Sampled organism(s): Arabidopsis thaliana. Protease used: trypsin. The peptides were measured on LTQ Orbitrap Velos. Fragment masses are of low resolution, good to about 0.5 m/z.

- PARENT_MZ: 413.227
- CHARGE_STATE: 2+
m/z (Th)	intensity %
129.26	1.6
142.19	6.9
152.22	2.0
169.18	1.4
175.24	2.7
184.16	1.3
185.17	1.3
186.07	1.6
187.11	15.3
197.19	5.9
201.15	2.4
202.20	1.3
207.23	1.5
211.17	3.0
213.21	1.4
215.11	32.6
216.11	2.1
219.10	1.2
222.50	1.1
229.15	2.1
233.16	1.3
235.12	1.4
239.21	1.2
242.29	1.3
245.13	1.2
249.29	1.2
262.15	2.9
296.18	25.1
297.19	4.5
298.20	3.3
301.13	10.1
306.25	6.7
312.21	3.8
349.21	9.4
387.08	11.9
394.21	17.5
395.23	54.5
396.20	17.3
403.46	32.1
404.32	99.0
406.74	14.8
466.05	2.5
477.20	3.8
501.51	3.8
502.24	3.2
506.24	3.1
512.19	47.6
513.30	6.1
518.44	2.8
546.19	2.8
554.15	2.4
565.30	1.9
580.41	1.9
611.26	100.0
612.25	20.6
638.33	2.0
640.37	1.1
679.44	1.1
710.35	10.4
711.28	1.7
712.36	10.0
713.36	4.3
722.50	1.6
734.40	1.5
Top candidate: ITVYSSR
Assignment confidence: secure, 99%
Also possible: -
PTMs: none
Molecular formula: C36H60N10O12
Theoretical neutral mass: 824.4392 Da
Explained intensity: 61%
Observed mass: 824.439 Da
Stretches of unproven order: none
Peak assignments:
175.24 → y1
262.15 → y2
349.21 → y3
512.19 → y4
611.26 → y5
306.25 → y5 2+
712.36 → y6
215.11 → b2
477.20 → b4
197.19 → b2-H2O
296.18 → b3-H2O
546.19 → b5-H2O
187.11 → a2
404.32 → precursor-H2O 2+
513.30 → y4 M+1
612.25 → y5 M+1
713.36 → y6 M+1